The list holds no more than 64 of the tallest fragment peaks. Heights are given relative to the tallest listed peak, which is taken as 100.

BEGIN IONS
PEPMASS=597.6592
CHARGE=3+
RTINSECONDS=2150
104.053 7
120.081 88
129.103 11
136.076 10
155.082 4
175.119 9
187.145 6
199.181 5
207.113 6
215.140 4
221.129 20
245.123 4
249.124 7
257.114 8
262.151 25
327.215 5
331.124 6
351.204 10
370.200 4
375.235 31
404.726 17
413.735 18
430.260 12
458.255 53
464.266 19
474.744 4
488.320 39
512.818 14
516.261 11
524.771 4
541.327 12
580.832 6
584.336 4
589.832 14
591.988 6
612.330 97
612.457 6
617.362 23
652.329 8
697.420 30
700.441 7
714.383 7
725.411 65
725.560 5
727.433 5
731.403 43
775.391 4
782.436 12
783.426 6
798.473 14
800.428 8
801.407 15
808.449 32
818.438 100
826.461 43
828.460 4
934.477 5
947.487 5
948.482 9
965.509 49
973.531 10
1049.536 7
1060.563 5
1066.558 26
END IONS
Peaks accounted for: 175.119 [y1 +R] | 262.151 [y2 +S] | 375.235 [y3 +I] | 488.320 [y4 +L] | 617.362 [y5 +E] | 731.403 [y6 +N] | 818.438 [y7 +S] | 965.509 [y8 +F] | 1066.558 [y9 +T] | 327.215 [b3 +RGL] | 458.255 [b4 +M] | 612.330 [b6 +PG] | 725.411 [b7 +L] | 826.461 [b8 +T] | 413.735 [b8^2+] | 973.531 [b9 +F] | 1060.563 [b10 +S] | 652.329 [b12^2+ +NE] | 245.123 [y2-NH3] | 714.383 [y6-NH3] | 800.428 [y7-H2O] | 801.407 [y7-NH3] | 947.487 [y8-H2O] | 948.482 [y8-NH3] | 474.744 [y8-NH3^2+] | 1049.536 [y9-NH3] | 524.771 [y9-H2O^2+] | 808.449 [b8-H2O] | 404.726 [b8-H2O^2+] | 430.260 [a4] | 584.336 [a6] | 697.420 [a7] | 591.988 [p-NH3^3+] | 155.082 [int PG] | 187.145 [int LT-CO] | 215.140 [int LT] | 221.129 [int TF-CO] | 249.124 [int TF] | 331.124 [int SNE] | 104.053 [immonium M] | 120.081 [immonium F]
Putative peptide: RGLMPGLTFSNELISR
Estimated confidence: 99%
Close rivals: nothing close
Chemical formula: C78H131N23O23S | Monoisotopic mass: 1789.9509 Da | Precursor error: +2.7 ppm | Matched intensity: 83% | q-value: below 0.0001 | Source protein: ribonucleoside-diphosphate reductase (Celly_1671, F0RAT9) | Protein positions: 184-199 | Order not fixed by the main ion series: R1-L3, P5-G6

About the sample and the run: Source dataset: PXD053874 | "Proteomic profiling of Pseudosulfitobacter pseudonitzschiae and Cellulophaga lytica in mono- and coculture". Organisms in this study: Cellulophaga lytica and Pseudosulfitobacter pseudonitzschiae. Sample details: material: cells from agar colonies; medium: RMAR agar (1.2% agar). The proteins had been digested by trypsin. Acquired on Orbitrap Exploris 480 with HCD.